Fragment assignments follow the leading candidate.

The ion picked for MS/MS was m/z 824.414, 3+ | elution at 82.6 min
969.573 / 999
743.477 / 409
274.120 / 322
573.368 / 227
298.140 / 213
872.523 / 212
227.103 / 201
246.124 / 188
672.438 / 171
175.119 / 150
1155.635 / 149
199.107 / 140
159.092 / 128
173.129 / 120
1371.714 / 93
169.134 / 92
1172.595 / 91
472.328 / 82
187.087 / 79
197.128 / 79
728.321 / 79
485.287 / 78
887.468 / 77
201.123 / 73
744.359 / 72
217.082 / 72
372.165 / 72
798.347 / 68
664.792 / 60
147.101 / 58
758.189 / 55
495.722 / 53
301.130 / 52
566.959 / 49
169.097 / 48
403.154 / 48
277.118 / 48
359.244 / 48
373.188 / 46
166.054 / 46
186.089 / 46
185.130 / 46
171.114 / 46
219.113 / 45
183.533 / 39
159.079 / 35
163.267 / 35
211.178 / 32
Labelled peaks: {"159.092": "imm W", "171.114": "int AV", "173.129": "int VT-CO", "175.119": "y1", "185.130": "int LA", "186.089": "int NA", "199.107": "int EP-CO", "201.123": "int VT", "217.082": "int SE", "227.103": "int EP", "246.124": "a2", "274.120": "b2", "298.140": "int PEA", "301.130": "int WN", "359.244": "y3", "372.165": "int WNA", "373.188": "b3", "472.328": "y4", "485.287": "y9^2", "573.368": "y5", "672.438": "y6", "743.477": "y7", "744.359": "b6", "798.347": "b7-NH3", "872.523": "y8", "969.573": "y9", "1155.635": "y11", "1371.714": "y13"}
Peptide: SWVWNAAADVSEGEPEAVTLAIR (high)
PTMs: none | Chemical formula: C110H167N29O36 | Monoisotopic mass: 2470.2129 Da | Intensity explained: 80% | Bonds covered: 13 of 22 | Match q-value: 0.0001 | Protein match: Ran-specific GTPase-activating protein 1 (MMYC01_207485, A0A175VXM7) | Location: 187-209 | Protein's organism: Madurella mycetomatis | Observed mass: 2470.220 Da | Residues the ladder does not order: S1-W2, W4-A6, A7-V10, S11-E12, G13-E14, A21-I22

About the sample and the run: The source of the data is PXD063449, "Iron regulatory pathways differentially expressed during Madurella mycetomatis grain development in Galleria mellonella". The sample material stems from Madurella mycetomatis. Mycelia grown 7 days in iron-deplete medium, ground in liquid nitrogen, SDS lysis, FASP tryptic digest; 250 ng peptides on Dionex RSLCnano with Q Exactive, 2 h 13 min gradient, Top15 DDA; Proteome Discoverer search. Sample conditions: strain: MM55; material: mycelia; treatment: iron limitation; time: 7 days; medium: iron-deplete yeast nitrogen base with glucose and glutamine, pH 6.5; extract: SDS lysate, FASP tryptic digest. Proteolysis was carried out with trypsin. Data were collected with HCD fragmentation on Q Exactive.